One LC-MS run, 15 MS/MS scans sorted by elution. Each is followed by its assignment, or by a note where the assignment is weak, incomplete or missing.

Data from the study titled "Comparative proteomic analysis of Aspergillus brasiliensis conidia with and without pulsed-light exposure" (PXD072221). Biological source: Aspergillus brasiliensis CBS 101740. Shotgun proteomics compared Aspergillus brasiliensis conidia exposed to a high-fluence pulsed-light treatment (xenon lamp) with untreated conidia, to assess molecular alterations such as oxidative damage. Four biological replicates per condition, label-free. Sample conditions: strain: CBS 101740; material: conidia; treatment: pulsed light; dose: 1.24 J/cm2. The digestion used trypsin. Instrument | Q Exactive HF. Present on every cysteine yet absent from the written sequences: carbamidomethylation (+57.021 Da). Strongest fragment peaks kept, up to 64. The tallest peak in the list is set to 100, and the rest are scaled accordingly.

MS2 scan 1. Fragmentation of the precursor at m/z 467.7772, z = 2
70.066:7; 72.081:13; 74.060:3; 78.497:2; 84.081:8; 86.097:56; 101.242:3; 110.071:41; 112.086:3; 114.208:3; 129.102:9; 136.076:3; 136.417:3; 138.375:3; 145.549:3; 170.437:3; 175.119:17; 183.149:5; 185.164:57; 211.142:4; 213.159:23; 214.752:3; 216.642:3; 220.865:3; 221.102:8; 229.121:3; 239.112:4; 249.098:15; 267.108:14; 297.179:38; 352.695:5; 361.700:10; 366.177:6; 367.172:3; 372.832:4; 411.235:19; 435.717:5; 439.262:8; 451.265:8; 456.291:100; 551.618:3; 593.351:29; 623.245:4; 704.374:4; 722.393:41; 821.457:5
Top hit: no peptide assigned

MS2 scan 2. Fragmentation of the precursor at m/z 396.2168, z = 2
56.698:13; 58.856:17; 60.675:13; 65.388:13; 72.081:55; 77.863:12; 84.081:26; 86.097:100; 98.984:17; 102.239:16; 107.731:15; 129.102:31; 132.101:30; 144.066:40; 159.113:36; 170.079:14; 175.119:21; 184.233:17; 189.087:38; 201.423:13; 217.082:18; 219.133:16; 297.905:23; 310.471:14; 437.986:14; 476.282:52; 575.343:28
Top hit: DTVSTLR
How sure: very low, 35%
Other candidates: none
Identified fragments: y1 (175.12); y4 (476.28); y5 (575.34); b2 (217.08); a2 (189.09); immonium V (72.08); immonium L/I (86.10)

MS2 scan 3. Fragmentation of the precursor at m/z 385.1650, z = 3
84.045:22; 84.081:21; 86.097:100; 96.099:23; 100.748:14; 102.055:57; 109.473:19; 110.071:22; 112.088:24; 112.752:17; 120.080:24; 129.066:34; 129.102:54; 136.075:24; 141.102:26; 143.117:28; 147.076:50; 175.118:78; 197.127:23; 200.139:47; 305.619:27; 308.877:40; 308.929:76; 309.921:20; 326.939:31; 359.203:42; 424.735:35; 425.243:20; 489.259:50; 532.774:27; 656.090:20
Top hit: none found

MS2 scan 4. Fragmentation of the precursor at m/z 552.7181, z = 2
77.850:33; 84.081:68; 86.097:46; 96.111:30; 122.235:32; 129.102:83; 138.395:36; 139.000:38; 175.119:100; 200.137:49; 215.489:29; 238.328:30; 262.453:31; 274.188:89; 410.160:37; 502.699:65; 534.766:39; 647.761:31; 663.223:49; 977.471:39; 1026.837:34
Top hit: no reliable match

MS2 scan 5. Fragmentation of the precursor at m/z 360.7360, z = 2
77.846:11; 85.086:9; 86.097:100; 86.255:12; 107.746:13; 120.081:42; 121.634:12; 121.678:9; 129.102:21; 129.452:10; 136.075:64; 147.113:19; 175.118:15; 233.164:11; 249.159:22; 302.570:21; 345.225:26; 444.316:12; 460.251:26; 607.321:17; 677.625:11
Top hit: no peptide assigned

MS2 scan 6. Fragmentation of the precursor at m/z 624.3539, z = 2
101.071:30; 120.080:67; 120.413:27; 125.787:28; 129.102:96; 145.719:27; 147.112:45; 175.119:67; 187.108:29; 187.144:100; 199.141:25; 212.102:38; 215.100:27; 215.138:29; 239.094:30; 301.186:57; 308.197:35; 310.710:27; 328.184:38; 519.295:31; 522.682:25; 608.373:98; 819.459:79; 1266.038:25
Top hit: VDLTPNPPLPGK
How sure: fairly high, 95%
Other candidates: none
Mass error: +0.9 ppm; Cleavages seen: 6 of 11
Identified fragments: y1 (147.11); y3 (301.19); y6 (608.37); y8 (819.46); b2 (215.10); b3 (328.18); y1-H2O (129.10); a2 (187.11); int(PPL) (308.20)

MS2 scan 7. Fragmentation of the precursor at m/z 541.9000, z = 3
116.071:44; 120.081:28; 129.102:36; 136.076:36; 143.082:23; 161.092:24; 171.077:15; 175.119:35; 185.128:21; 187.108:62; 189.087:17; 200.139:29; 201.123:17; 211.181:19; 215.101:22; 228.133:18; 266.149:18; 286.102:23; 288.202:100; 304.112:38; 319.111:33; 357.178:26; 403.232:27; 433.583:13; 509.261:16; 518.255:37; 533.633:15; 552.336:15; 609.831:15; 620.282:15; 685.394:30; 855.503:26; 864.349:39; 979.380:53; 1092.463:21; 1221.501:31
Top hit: unassigned

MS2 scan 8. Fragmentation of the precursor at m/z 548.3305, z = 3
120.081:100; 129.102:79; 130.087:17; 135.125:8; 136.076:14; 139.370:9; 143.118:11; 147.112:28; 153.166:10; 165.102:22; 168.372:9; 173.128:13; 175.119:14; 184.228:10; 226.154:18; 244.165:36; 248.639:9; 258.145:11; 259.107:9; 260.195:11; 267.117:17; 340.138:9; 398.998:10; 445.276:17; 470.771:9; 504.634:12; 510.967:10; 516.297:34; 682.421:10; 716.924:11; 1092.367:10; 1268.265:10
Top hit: unknown

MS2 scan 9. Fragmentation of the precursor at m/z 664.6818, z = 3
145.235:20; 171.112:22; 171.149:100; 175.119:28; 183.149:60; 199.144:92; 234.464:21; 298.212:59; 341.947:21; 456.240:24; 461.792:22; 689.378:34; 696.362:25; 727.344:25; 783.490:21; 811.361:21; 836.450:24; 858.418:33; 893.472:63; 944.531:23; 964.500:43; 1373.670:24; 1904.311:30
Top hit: no reliable match

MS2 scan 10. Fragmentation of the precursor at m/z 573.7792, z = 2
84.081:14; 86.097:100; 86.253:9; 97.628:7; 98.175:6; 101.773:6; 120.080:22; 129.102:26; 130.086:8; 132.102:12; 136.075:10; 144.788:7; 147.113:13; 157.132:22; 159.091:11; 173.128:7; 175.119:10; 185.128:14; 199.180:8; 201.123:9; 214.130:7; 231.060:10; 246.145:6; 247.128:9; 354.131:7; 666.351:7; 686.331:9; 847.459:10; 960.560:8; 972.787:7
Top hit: unknown

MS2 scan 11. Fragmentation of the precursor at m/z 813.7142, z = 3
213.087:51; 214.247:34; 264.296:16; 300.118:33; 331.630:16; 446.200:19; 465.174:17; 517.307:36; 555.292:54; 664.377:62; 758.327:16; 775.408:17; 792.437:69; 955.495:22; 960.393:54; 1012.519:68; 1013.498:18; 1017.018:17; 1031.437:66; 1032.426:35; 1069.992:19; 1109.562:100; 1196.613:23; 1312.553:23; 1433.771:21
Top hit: unassigned

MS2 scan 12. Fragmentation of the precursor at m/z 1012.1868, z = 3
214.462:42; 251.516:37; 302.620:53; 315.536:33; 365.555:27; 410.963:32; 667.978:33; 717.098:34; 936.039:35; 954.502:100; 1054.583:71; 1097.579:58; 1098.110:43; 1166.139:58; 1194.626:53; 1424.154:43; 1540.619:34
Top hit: unassigned

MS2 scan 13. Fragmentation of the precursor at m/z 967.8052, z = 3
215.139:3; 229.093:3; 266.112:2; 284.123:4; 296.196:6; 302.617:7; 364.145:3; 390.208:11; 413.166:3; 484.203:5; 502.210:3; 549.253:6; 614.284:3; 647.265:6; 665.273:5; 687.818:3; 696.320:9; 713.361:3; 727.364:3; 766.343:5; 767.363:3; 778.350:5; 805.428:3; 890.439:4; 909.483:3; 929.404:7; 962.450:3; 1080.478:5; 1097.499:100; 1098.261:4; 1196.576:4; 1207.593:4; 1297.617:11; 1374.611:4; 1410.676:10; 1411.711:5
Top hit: unassigned

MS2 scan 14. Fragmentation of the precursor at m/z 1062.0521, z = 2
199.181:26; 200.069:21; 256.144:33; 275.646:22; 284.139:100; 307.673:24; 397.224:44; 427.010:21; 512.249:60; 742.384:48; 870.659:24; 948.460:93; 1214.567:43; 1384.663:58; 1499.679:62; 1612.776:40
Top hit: no peptide assigned

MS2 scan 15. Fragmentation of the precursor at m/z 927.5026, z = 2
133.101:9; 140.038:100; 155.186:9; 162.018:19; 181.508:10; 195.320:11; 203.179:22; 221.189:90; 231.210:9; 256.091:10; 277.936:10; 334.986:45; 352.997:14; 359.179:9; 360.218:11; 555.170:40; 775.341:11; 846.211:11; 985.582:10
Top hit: unknown